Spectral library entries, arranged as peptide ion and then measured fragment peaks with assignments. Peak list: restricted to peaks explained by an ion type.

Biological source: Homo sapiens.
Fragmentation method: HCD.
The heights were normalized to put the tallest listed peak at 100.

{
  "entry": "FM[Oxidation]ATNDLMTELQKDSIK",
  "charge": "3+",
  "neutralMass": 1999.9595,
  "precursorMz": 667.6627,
  "mass": [147.113, 201.124, 229.119, 231.114, 260.197, 295.111, 347.229, 366.147, 402.162, 462.259, 531.296, 590.355, 596.823, 646.329, 653.360, 661.653, 696.261, 710.866, 718.406, 767.893, 818.414, 831.502, 844.931, 853.935, 895.452, 927.451, 960.541, 1061.586, 1192.630, 1305.719],
  "I": [25, 7, 6, 14, 7, 31, 10, 9, 8, 7, 8, 8, 6, 30, 7, 6, 9, 6, 13, 14, 25, 12, 10, 100, 8, 14, 12, 31, 19, 6],
  "label": ["y1", "int(SI)", "int(DL)", "b2-CH4SO", "y2", "b2", "y3", "b3", "int(ATND)", "y4", "y9++", "y5", "y10++", "precursor-CH4SO+++", "y11++", "precursor-H2O+++", "b6", "y12++", "y6", "y13++", "y14++", "y7", "y15-H2O++", "y15++", "y16-CH4SO++", "y16++", "y8", "y9", "y10", "y11"]
}
Certainty: 0.99

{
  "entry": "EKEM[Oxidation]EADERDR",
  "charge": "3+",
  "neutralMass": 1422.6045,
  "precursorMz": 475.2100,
  "mass": [102.056, 112.087, 175.119, 185.093, 223.628, 240.135, 258.145, 279.143, 288.149, 369.177, 381.181, 432.195, 445.702, 453.874, 469.206, 487.219, 519.220, 551.742, 574.735, 583.741, 831.320, 849.328],
  "I": [9, 4, 19, 3, 4, 20, 4, 6, 96, 4, 10, 9, 8, 5, 100, 12, 14, 30, 6, 34, 11, 6],
  "label": ["a1", "imm(R-NH3)", "y1", "b3-H2O++", "y3++", "b2-H2O", "b2", "y4-H2O++", "y4++", "b3-H2O", "y6++", "y10+++", "y7++", "precursor-CH4SO+++", "precursor-H2O+++", "y8-CH4SO++", "y8++", "y9-CH4SO++", "y9-H2O++", "y9++", "b7-H2O", "b7"]
}
Certainty: 0.99

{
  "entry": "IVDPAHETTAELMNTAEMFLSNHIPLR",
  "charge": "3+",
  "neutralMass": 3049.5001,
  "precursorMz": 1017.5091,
  "mass": [110.072, 175.119, 185.165, 213.160, 216.098, 246.091, 328.187, 367.247, 385.257, 418.741, 435.197, 475.284, 498.341, 548.818, 582.782, 605.339, 614.338, 633.340, 635.401, 639.322, 714.379, 749.445, 762.380, 803.385, 812.393, 821.918, 836.474, 838.899, 863.420, 903.918, 908.451, 912.429, 946.785, 949.562, 1035.509, 1096.628, 1145.078, 1164.553, 1209.605, 1227.669, 1277.090, 1333.642, 1356.710, 1408.689, 1427.753, 1528.798, 1642.839],
  "I": [8, 16, 8, 4, 8, 4, 6, 4, 100, 4, 5, 4, 21, 4, 8, 5, 8, 7, 11, 7, 5, 13, 12, 6, 7, 4, 40, 4, 5, 4, 21, 5, 6, 28, 6, 32, 10, 23, 7, 25, 4, 11, 23, 10, 12, 6, 6],
  "label": ["imm(H)", "y1", "a2", "b2", "int(NT)", "int(MN)", "b3", "y3-H2O", "y3", "y7++", "int(PAHE)", "y8++", "y4", "y9++", "b11++", "y10-H2O++", "y10++", "b6", "y5", "b12++", "y12++", "y6", "b7", "b15-H2O++", "b15++", "y14++", "y7", "b16-H2O++", "b8", "b17-NH3++", "y24+++", "b17++", "y25+++", "y8", "b10", "y9", "y20++", "b11", "y21++", "y10", "b23++", "b24++", "y11", "b13", "y12", "y13", "y14"]
}
Certainty: 0.99

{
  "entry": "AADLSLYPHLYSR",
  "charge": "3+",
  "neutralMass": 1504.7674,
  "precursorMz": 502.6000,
  "mass": [115.088, 136.077, 143.083, 173.130, 175.120, 201.125, 229.120, 235.121, 258.110, 298.142, 316.153, 338.185, 386.712, 425.218, 468.243, 538.304, 568.303, 624.846, 675.362, 682.364, 772.417, 935.479, 1048.568, 1135.599],
  "I": [30, 72, 28, 11, 4, 31, 10, 6, 25, 13, 11, 22, 42, 10, 12, 14, 14, 4, 14, 4, 100, 25, 6, 9],
  "label": ["a2", "imm(Y)", "b2", "int(LS-CO)", "y1", "int(LS)", "int(DL)", "int(PH)", "b3", "int(DLS-H2O)", "int(DLS)", "y5++", "y6++", "y3", "y7++", "y4", "y9++", "y10++", "y5", "y11++", "y6", "y7", "y8", "y9"]
}
Certainty: 0.98

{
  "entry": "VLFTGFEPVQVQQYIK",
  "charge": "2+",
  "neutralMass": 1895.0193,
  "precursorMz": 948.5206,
  "mass": [101.071, 120.081, 129.102, 136.075, 147.113, 169.133, 177.104, 185.165, 197.128, 205.096, 213.160, 221.128, 228.135, 249.124, 260.197, 277.117, 306.145, 325.187, 356.193, 423.261, 551.317, 552.312, 679.375, 776.393, 778.448, 906.504, 1102.622, 1231.664, 1435.741, 1436.735],
  "I": [11, 93, 7, 36, 20, 11, 5, 39, 8, 7, 48, 8, 10, 12, 7, 6, 9, 9, 7, 8, 6, 9, 9, 8, 8, 9, 100, 19, 8, 11],
  "label": ["imm(Q)", "imm(F)", "y1-H2O", "imm(Y)", "y1", "int(PV-CO)", "int(GF-CO)", "a2", "int(PV)", "int(GF)", "b2", "int(FT-CO)", "int(VQ)", "int(FT)", "y2", "int(FE)", "int(FTG)", "int(PVQ)", "int(QVQ)", "y3", "y4", "int(PVQVQ)", "y5", "b7-H2O", "y6", "y7", "y9", "y10", "y12", "y12 isotope"]
}
Certainty: 0.99